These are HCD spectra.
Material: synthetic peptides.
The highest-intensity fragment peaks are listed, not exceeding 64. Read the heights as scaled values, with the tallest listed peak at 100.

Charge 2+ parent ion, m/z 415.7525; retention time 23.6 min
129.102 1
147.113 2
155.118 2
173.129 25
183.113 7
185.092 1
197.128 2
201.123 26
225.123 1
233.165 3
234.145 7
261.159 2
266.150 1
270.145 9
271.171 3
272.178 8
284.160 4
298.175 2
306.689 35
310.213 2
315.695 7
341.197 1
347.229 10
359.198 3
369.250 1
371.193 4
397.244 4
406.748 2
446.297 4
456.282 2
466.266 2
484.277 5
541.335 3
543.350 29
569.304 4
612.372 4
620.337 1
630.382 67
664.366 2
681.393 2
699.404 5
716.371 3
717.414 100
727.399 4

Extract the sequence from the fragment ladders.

The precursor appears at m/z 415.7525 with charge 2+; its neutral mass is 829.490 Da.

y-ion series, C-terminus onward, starting at 19.018 (water plus a proton):
y1 147.113: +128.095 = K
y2 234.145: +87.032 = S
y3 347.229: +113.084 = L/I
y4 446.297: +99.068 = V
y5 543.350: +97.053 = P
y6 630.382: +87.032 = S
y7 717.414: +87.032 = S
Spacing between the final y ion and MH+: 113.08 = L/I

b ladder, starting at 1.007 for a proton, read from the N-terminus:
b2 201.123: +200.116 = a gap (could be L/I + S, or T + V, in either order)
b? 484.277: +283.154 = an unresolved gap
From the final b ion to the full peptide (MH+, water subtracted): 328.21 = an unresolved gap

The spectrum matches ISSPVISK, whose calculated mass is 829.491 Da. Telling L from I takes more than these masses.

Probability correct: 0.99
Matched peaks:
y7: 717.414
y6: 630.382
y6-H2O^2+: 306.689
y5: 543.350
b2: 201.123
a2: 173.129
y3: 347.229
b3-H2O: 270.145
y5^2+: 272.178
y2: 234.145
b2-H2O: 183.113
y6^2+: 315.695
y7-H2O: 699.404
b5: 484.277
y4: 446.297
internal-SPVI: 397.244
internal-SPV: 284.160
y6-H2O: 612.372
internal-SSPV: 371.193
internal-PV: 197.128
b5-H2O: 466.266
internal-PVI: 310.213
p-H2O^2+: 406.748
y1: 147.113
a5: 456.282
internal-SPV-H2O: 266.150
y1-H2O: 129.102
internal-SP: 185.092